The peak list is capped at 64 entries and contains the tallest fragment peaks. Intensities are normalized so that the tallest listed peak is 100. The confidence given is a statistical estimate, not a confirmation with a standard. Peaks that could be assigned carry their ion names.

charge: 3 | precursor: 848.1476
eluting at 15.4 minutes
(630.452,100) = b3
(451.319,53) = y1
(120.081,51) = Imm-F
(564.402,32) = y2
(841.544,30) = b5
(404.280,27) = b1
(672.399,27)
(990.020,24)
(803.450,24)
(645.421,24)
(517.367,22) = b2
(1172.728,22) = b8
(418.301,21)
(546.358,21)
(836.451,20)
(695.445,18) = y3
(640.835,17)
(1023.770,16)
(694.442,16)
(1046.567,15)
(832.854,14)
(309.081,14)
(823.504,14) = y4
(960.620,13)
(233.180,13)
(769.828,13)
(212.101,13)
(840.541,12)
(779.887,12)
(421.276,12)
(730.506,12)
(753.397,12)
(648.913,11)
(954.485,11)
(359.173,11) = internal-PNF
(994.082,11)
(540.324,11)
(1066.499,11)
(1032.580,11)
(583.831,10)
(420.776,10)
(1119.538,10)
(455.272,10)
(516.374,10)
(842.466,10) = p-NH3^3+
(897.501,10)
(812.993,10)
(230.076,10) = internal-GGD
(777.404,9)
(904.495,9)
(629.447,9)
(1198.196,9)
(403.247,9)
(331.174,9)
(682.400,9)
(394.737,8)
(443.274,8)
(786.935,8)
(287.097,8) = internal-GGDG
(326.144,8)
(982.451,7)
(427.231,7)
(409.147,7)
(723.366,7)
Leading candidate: (+304.21)-VILPNFLANGGDGFQMIK(+304.21) [firm, 99%]
PTMs: a TMTpro tag on the N-terminus and a TMTpro tag on K18
Calculated monoisotopic mass: 2541.4274 Da
Mass error: -2.5 ppm
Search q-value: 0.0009

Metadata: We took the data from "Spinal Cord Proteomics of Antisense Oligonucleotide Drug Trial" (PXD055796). Species of origin: Homo sapiens. The sample: run type: fraction series; material: spinal cord tissue; extract: high-pH reversed-phase peptide fraction; fraction: 43. Proteolysis was carried out with trypsin. Spectra were acquired by HCD fragmentation; the instrument was Orbitrap Astral.